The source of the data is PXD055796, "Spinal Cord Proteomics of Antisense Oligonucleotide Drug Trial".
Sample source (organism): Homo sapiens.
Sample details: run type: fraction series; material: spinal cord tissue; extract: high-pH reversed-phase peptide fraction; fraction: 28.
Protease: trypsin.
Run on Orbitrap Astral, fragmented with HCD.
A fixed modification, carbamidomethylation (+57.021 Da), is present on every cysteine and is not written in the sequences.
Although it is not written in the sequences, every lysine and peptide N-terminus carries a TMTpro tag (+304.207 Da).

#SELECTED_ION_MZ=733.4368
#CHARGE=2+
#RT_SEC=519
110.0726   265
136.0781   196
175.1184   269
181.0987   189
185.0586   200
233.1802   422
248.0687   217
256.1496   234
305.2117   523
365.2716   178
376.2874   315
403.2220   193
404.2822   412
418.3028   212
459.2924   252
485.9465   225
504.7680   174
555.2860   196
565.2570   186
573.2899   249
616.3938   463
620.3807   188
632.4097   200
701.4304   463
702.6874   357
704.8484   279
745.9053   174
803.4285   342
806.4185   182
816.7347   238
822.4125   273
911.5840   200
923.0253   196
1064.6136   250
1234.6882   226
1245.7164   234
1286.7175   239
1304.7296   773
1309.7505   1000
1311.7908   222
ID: PTIILSAYQR
Assignment confidence: 50%
Neutral mass: 1464.859 Da
Fragment matches:
ion	m/z
immonium Y	136.0781
y1	175.1184
tag ion	305.2117
b3	616.3938
b6-18	911.5840
y9	1064.6136